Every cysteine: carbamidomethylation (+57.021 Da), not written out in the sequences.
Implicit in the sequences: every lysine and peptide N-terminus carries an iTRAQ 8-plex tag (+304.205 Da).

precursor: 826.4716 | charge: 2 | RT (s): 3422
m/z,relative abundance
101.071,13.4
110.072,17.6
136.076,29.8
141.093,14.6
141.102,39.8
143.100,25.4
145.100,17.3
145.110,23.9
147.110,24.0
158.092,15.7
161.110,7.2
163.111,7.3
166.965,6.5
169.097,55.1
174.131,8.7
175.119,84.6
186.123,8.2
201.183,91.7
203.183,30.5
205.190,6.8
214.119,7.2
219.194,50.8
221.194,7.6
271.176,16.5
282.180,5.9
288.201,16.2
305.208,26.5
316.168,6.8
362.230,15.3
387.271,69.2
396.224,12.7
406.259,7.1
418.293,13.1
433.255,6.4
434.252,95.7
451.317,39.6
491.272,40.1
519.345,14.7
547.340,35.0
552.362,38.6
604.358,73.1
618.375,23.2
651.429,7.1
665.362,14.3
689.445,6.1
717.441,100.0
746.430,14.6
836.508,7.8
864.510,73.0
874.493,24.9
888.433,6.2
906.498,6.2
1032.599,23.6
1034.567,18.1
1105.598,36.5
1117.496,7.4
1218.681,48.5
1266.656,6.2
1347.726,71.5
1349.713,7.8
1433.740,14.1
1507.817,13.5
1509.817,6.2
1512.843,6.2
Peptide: ELAQQIYDVLR, 99%
Modifications: only the fixed ones
Formula: C67[13C]7H122N19[15N]O22
Calculated monoisotopic mass: 1650.9248 Da
Error: +2.3 ppm
Bond coverage: 9 of 10
Measured neutral mass: 1650.929 Da
Fragment assignments: 101.07 -> immonium Q, 136.08 -> immonium Y, 158.09 -> y1-NH3, 175.12 -> y1, 271.18 -> y2-NH3, 288.20 -> y2, 387.27 -> y3, 406.26 -> a1, 434.25 -> b1, 519.35 -> a2, 547.34 -> b2, 618.38 -> b3, 665.36 -> y5, 746.43 -> b4, 874.49 -> b5, 906.50 -> y7, 1034.57 -> y8, 1105.60 -> y9, 1218.68 -> y10

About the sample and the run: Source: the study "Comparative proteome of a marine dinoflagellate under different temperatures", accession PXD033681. Source species: Prorocentrum donghaiense. Proteolytic enzyme: trypsin. MS/MS on Q Exactive, fragmentation by HCD.